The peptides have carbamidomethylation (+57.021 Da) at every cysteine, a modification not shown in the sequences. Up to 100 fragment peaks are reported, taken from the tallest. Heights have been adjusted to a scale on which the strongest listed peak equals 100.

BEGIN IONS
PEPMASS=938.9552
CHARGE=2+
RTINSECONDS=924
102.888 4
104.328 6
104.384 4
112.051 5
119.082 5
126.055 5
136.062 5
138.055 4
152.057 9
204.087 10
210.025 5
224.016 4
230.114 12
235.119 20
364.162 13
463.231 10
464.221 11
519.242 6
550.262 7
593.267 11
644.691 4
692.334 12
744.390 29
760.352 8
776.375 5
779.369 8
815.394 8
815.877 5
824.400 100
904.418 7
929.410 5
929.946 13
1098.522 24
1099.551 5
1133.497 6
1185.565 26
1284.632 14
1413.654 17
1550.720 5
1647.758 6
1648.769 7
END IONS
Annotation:
| m/z | ion |
|---|---|
| 519.242 | y4+ |
| 744.390 | y6+ +PK |
| 1098.522 | y9+ +PEQ |
| 1185.565 | y10+ +S |
| 1284.632 | y11+ +V |
| 1550.720 | y13+ +HE |
| 824.400 | y14++ +P |
| 230.114 | b2+ +TQ |
| 464.221 | b4+ +PH |
| 593.267 | b5+ +E |
| 692.334 | b6+ +V |
| 779.369 | b7+ +S |
| 815.394 | y14-H2O++ |
| 815.877 | y14-NH3++ |
| 929.946 | prec-H2O++ |
| 235.119 | int. PH |
| 364.162 | int. PHE |
| 463.231 | int. PHEV |
| 550.262 | int. PHEVS |
Putative peptide: TQPHEVSPEQPKDQEK
Match confidence: almost certain
PTMs: none
Elemental formula: C79H125N23O30
Mass error: -0.2 ppm
Matched intensity: 71%
Bond coverage: 8 of 15
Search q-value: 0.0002
From protein: Protein piccolo (PCLO, Q9Y6V0)
Protein positions: 1436-1451
Protein's organism: Homo sapiens
Precursor neutral mass: 1875.896 Da
Order taken from the database: T1-Q2, P8-Q10, P11-K12, D13-K16

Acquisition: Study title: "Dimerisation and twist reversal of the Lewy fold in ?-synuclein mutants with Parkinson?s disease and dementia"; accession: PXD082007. Species sampled: Homo sapiens. Conditions of this sample: material: brain; extract: sarkosyl-insoluble fraction; method: label-free LC-MS/MS, Q Exactive Plus. The sample was digested using trypsin. These are HCD spectra.